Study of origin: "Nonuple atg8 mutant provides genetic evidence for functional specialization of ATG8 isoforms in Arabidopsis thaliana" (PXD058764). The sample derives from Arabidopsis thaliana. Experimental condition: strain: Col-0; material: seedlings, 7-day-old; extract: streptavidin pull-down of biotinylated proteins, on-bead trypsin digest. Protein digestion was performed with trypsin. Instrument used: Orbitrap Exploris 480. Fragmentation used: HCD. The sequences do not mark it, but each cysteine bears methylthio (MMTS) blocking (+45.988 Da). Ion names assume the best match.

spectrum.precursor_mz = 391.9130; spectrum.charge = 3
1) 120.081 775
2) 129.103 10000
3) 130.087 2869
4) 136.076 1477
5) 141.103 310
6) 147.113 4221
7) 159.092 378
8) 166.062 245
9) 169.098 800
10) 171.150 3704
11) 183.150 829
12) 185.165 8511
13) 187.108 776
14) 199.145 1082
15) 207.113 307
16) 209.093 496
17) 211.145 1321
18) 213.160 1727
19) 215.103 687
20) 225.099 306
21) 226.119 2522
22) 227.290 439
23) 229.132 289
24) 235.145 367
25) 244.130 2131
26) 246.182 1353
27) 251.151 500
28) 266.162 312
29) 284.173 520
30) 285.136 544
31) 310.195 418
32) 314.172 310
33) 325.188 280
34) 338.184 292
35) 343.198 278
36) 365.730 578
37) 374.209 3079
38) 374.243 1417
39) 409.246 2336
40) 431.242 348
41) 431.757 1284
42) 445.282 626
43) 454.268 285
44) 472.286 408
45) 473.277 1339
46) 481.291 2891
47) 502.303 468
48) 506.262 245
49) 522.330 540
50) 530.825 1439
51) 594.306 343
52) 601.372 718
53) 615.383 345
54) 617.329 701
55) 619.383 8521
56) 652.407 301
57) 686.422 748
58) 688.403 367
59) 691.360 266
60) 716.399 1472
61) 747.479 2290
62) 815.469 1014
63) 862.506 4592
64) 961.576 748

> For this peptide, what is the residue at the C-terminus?
Lysine, symbol K.

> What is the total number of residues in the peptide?
10 amino acid residues.

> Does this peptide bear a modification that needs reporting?
No modification to report.

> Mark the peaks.
y1-H2O (129.103), y5 (619.383), a2 (185.165), y7 (862.506), y1 (147.113), internal-VV-CO (171.150), internal-PIY (374.209), y8++ (481.291), y1-NH3 (130.087), y3 (409.246), y6 (747.479), internal-DK (244.130), b2 (213.160), imm Y (136.076), y9++ (530.825), y6++ (374.243), y2 (246.182), internal-PIYV (473.277), internal-PI (211.145), y7++ (431.757), internal-VV (199.145), internal-PI-CO (183.150), internal-VD-CO (187.108), y8 (961.576), internal-VD (215.103), y6-NH3++ (365.730), y4 (522.330), internal-KPIY (502.303), y5++ (310.195), y8-H2O++ (472.286), internal-VVD (314.172), b6 (652.407), internal-DKPI (454.268), internal-VDK (343.198)

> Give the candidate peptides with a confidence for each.
IVVDKPIYVK (0.99)

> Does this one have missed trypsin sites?
The peptide contains none.

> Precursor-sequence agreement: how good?
Using the theoretical m/z of 391.9129, one obtains an error of +0.2 ppm.